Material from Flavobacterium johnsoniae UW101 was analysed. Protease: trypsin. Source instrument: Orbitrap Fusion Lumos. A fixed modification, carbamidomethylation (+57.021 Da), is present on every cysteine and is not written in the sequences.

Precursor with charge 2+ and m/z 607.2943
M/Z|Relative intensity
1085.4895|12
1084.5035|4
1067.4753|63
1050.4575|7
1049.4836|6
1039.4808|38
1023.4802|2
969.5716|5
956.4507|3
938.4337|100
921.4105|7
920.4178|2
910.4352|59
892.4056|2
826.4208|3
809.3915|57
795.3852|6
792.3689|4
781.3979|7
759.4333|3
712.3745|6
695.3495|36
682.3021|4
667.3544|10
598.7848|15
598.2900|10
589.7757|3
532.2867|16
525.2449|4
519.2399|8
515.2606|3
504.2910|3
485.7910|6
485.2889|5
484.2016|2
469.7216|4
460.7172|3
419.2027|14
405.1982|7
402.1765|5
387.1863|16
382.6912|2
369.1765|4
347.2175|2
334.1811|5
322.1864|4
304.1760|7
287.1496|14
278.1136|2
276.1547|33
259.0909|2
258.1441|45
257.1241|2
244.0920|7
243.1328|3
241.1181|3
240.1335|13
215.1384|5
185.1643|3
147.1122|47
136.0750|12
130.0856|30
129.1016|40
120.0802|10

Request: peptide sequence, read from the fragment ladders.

Given a precursor m/z of 607.2943 and a charge of 2+, the neutral mass equals 1212.574 Da.

y series | from C-terminus | start H2O + H+ (19.018):
y1 147.1122: +128.0944 = K
y2 276.1547: +129.0425 = E
y3 405.1982: +129.0435 = E
y4 519.2399: +114.0417 = N
y5 682.3021: +163.0622 = Y
y6 795.3852: +113.0831 = L/I
What remains between the final y ion and the whole peptide (MH+)? 418.20 = a stretch that the mass alone does not identify

Here is the b series, read from the N-terminus and starting from a proton (1.007):
b2 304.1760: +303.1687 = a gap that may be F + R (this step gives no order)
b3 419.2027: +115.0267 = D
b4 532.2867: +113.0840 = L/I
b5 695.3495: +163.0628 = Y
b6 809.3915: +114.0420 = N
b7 938.4337: +129.0422 = E
b8 1067.4753: +129.0416 = E
Mass difference, last b ion to MH+ minus H2O: 128.10 = K

These singly charged ions give only part of the sequence: [303.1687 Da]DLYNEEK. L is written for L/I.

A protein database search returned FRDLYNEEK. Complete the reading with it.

303.1687 = FR (calculated 303.170)
Total: 1212.578 Da calculated, 1212.574 Da from the precursor.

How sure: almost certain
Labelled peaks:
147.1122,y1 +K
276.1547,y2 +E
405.1982,y3 +E
519.2399,y4 +N
682.3021,y5 +Y
795.3852,y6 +L
304.1760,b2 +FR
419.2027,b3 +D
532.2867,b4 +L
695.3495,b5 +Y
809.3915,b6 +N
938.4337,b7 +E
469.7216,b7(2+)
1067.4753,b8 +E
129.1016,y1-18
130.0856,y1-17
258.1441,y2-18
387.1863,y3-18
892.4056,y7-18
287.1496,b2-17
402.1765,b3-17
515.2606,b4-17
792.3689,b6-17
920.4178,b7-18
921.4105,b7-17
460.7172,b7-18(2+)
1050.4575,b8-17
504.2910,a4
667.3544,a5
781.3979,a6
910.4352,a7
1039.4808,a8
598.2900,precursor-18(2+)
598.7848,precursor-17(2+)
244.0920,internal-NE
259.0909,internal-EE
278.1136,internal-YN
120.0802,imm(F)
136.0750,imm(Y)